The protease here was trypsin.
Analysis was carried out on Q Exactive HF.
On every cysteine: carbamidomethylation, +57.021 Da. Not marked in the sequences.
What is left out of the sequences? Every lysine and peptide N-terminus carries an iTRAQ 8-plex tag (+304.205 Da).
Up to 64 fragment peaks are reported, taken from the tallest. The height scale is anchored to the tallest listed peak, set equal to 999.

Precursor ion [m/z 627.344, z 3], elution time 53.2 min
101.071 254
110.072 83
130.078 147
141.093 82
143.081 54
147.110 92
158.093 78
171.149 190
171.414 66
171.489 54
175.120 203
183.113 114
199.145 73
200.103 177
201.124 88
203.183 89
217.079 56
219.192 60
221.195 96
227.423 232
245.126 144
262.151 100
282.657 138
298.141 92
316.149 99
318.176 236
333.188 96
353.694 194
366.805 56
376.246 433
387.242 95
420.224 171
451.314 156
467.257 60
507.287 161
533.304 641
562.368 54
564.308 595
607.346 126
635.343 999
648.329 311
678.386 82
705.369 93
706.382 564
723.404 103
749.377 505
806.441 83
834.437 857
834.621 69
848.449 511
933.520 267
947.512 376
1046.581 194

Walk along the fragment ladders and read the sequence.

Since the precursor at m/z 627.344 has charge 3+, its neutral mass is 1879.010 Da.

The y series goes from the C-terminus, and its starting value is water plus a proton (19.018):
y1 175.120: +156.102 = R
y2 262.151: +87.031 = S
y3 333.188: +71.037 = A
y4 420.224: +87.036 = S
y5 533.304: +113.080 = L/I
y6 648.329: +115.025 = D
y7 749.377: +101.048 = T
y8 848.449: +99.072 = V
y9 947.512: +99.063 = V
y10 1046.581: +99.069 = V
Intact peptide (MH+) less the final y ion: 833.44 = residues not identified by this step

b ladder (N-terminus first), start = proton (1.007):
b1 376.246: +375.239 = A with the terminal +304.21
b2 507.287: +131.041 = M
b3 564.308: +57.021 = G
b4 635.343: +71.035 = A
b5 706.382: +71.039 = A
b6 834.437: +128.055 = Q
b7 933.520: +99.083 = V

AMGAAQVVVTDLSASR matches; calculated mass 1879.014 Da. The ladders do not distinguish L from I.

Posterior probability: 99%
Annotation:
immonium Q: 101.071
internal AA: 143.081
y1-NH3: 158.093
internal VV-CO: 171.149
y1: 175.120
internal VT-H2O: 183.113
internal VV: 199.145
internal AQ: 200.103
internal VT: 201.124
internal TD: 217.079
y2-NH3: 245.126
y2: 262.151
internal VTD-H2O: 298.141
internal VTD: 316.149
y3: 333.188
b1: 376.246
y4: 420.224
b2: 507.287
y5: 533.304
b3: 564.308
b4: 635.343
y6: 648.329
a5: 678.386
b5: 706.382
y7: 749.377
a6: 806.441
b6: 834.437
y8: 848.449
b7: 933.520
y9: 947.512
y10: 1046.581